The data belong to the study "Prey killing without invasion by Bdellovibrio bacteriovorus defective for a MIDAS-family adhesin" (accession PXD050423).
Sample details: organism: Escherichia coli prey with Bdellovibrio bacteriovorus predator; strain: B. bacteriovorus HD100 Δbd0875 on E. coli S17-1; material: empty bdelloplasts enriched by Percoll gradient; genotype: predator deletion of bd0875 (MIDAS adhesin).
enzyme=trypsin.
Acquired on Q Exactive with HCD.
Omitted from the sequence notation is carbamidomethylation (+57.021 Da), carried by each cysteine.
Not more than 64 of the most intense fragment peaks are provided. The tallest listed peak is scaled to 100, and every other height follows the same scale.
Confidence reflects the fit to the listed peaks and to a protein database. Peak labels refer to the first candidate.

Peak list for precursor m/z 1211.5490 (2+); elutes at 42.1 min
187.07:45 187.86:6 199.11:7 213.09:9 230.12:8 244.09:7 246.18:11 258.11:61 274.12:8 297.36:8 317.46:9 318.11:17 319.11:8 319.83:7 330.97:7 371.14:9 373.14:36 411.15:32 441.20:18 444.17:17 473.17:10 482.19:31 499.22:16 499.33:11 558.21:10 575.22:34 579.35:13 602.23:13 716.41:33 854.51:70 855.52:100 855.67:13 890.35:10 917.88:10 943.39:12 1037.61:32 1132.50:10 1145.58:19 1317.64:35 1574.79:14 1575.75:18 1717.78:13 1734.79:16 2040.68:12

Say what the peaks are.
187.07 [b2], 230.12 [a3], 246.18 [y2], 258.11 [b3], 274.12 [IC internal], 318.11 [DAM internal], 319.11 [CGT internal], 373.14 [b4], 444.17 [b5], 575.22 [b6], 579.35 [y5], 716.41 [y6], 1145.58 [y9], 1317.64 [y11], 1574.79 [y14], 1717.78 [y15-NH3], 1734.79 [y15]

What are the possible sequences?
  GEADAMICGTVGDYHEHFSVVK | firm

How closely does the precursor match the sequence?
Referenced to the computed m/z of 1211.5437, the error is +4.3 ppm.

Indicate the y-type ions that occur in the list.
y2, y5, y6, y9, y11, y14 and y15.

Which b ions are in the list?
b2, b3, b4, b5 and b6.